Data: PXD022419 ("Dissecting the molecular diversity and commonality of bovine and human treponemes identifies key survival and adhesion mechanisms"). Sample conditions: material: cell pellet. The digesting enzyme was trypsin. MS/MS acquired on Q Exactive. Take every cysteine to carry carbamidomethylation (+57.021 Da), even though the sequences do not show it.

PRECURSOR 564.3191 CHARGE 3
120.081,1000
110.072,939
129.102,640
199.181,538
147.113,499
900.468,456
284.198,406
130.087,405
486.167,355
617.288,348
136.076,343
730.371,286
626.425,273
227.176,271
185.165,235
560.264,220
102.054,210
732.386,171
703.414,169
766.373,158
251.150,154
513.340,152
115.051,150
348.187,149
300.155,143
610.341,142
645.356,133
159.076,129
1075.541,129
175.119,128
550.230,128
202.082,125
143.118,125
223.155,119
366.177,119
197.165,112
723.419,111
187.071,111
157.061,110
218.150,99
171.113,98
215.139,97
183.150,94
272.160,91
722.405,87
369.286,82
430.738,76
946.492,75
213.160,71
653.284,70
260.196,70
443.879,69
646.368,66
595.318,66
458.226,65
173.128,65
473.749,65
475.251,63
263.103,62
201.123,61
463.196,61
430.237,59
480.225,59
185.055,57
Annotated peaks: 102.054 [imm. E] | 120.081 [imm. F] | 129.102 [y1-H2O] | 130.087 [y1-NH3] | 147.113 [y1] | 201.123 [y2-NH3] | 218.150 [y2] | 272.160 [int(ISA)] | 458.226 [y4-NH3] | 475.251 [y4] | 513.340 [b5] | 626.425 [b6] | 645.356 [y6] | 732.386 [y7]
Sequence: KISAIIFDASGIQEAK
Reliability: good
Modifications: none
Theoretical neutral mass: 1689.9301 Da
Explained intensity: 32%
Backbone bonds with an ion: 7 of 15
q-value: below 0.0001
Measured neutral mass: 1689.935 Da